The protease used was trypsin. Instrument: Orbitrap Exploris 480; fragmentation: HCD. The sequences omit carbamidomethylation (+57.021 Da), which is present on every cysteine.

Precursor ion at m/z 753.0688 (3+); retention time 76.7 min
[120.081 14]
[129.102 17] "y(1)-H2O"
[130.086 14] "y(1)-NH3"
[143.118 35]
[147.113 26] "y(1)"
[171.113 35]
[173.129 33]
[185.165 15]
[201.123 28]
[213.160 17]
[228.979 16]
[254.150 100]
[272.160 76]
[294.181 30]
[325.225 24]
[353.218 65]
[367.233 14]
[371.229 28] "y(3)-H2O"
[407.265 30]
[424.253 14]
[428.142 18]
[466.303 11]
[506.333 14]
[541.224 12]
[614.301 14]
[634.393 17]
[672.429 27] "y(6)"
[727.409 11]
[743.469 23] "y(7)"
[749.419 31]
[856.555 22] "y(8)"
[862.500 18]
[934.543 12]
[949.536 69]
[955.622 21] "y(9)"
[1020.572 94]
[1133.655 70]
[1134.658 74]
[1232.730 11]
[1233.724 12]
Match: AQDAEVGDGTTSAVVLAGLLLEK
ID confidence: 0.60
Alternative assignments: nothing close
Likely also present: GLTVLASLDQVLFK [z=2] - b(2) 171.11, b(3) 272.16, y(2) 294.18, y(3) 407.27, y(4) 506.33, y(5) 634.39, y(6) 749.42, y(7) 862.50, y(8) 949.54, y(9) 1020.57, y(10) 1133.66, y(11) 1232.73